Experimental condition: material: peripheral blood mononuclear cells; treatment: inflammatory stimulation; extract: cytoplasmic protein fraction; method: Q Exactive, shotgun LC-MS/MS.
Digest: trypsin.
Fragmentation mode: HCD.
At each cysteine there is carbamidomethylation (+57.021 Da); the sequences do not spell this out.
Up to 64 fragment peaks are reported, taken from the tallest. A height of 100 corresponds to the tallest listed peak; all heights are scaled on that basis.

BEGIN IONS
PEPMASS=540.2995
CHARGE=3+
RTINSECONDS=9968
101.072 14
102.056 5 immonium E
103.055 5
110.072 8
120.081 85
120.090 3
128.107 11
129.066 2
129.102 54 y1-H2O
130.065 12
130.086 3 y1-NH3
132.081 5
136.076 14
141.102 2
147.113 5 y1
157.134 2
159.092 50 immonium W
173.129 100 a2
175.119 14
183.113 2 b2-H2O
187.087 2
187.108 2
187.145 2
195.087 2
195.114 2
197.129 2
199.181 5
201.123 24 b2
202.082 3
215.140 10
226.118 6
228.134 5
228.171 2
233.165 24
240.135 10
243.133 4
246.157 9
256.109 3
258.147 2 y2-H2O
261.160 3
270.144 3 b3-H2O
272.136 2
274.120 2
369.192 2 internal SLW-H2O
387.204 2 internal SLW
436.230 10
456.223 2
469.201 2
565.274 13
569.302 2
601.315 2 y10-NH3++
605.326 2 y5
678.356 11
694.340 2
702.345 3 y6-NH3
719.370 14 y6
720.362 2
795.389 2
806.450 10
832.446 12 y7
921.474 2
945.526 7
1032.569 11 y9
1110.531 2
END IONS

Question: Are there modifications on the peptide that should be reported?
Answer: No.

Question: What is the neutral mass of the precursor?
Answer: 1617.877 Da. Working: subtract the proton mass 1.00728 from the m/z, then multiply by 3.

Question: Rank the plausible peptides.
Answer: TVSLWSLINSNKEK (confident, 98%)

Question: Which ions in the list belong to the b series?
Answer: b2.